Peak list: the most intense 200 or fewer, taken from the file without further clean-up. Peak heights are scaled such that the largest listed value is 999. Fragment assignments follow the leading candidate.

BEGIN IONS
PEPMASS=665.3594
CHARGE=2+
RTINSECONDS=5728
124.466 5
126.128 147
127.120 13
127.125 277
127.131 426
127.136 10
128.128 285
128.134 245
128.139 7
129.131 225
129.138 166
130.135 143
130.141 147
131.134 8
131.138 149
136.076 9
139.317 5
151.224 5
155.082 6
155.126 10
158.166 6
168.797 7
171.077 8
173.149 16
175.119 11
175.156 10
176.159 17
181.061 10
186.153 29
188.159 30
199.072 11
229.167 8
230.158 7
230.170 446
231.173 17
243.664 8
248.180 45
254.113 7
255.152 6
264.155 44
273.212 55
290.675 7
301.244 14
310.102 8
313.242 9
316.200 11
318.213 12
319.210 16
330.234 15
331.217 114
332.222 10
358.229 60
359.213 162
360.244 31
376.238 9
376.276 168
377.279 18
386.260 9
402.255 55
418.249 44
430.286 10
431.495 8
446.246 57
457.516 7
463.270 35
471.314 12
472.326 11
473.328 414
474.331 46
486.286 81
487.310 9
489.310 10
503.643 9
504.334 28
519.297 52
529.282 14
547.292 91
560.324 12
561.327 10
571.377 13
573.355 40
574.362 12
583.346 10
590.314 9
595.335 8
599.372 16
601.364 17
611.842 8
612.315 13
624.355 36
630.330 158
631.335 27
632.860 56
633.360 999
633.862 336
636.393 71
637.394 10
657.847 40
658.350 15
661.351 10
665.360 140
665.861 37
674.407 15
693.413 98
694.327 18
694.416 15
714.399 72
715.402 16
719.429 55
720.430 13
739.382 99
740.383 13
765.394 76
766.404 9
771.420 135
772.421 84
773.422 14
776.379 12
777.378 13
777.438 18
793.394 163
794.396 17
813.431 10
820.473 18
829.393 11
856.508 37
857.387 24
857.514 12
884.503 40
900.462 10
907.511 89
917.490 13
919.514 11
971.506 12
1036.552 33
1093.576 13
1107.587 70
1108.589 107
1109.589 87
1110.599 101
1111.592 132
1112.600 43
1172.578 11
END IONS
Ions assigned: 376.276 is y(1)+, 473.328 is y(2)+, 636.393 is y(3)+, 971.506 is y(6)+, 359.213 is b(1)+, 446.246 is b(2)+, 547.292 is b(3)+, 694.327 is b(4)+, 857.387 is b(5)+, 719.429 is y(4)-CH4SO+, 820.473 is y(5)-CH4SO+, 907.511 is y(6)-CH4SO+, 529.282 is b(3)-H2O+, 630.330 is b(4)-CH4SO+, 793.394 is b(5)-CH4SO+, 331.217 is a(1)+, 418.249 is a(2)+, 519.297 is a(3)+, 829.393 is a(5)+, 633.360 is precursor-CH4SO++, 665.360 is precursor++, 136.076 is imm(Y), 230.170 is whole tag, 126.128 is tag reporter, 127.120 is tag reporter, 127.125 is tag reporter, 127.131 is tag reporter, 127.136 is tag reporter, 128.128 is tag reporter, 128.134 is tag reporter, 128.139 is tag reporter, 129.131 is tag reporter, 129.138 is tag reporter, 130.135 is tag reporter, 130.141 is tag reporter, 131.134 is tag reporter, 131.138 is tag reporter, 231.173 is whole tag isotope, 332.222 is a(1)+ isotope, 377.279 is y(1)+ isotope, 474.331 is y(2)+ isotope, 631.335 is b(4)-CH4SO+ isotope, 633.862 is precursor-CH4SO++ isotope, 637.394 is y(3)+ isotope, 665.861 is precursor++ isotope, 720.430 is y(4)-CH4SO+ isotope, 794.396 is b(5)-CH4SO+ isotope
Call: (tmt)-ESTM(ox)YPK(tmt)
Reliability: 0.99
Mods: a TMT 6/10/11-plex tag on the N-terminus, oxidation on M4 and a TMT 6/10/11-plex tag on K7
Formula: C53[13C]8H98N10[15N]2O18S
Monoisotopic mass: 1328.7052 Da
Precursor mass error: -0.7 ppm
Matched intensity: 70%
Bond coverage: 6 of 6
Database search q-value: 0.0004
Protein's organism: Homo sapiens
Measured neutral mass: 1328.704 Da

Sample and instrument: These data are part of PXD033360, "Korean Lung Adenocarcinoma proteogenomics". The sample was prepared from Homo sapiens. Sample conditions: material: lung tissue; clinical group: never-smoker lung adenocarcinoma without EGFR or ALK alteration; extract: tryptic peptides, high-pH reversed-phase fraction, global proteome; fraction: 8. The digest was prepared with trypsin. Which instrument and fragmentation? Q Exactive and HCD.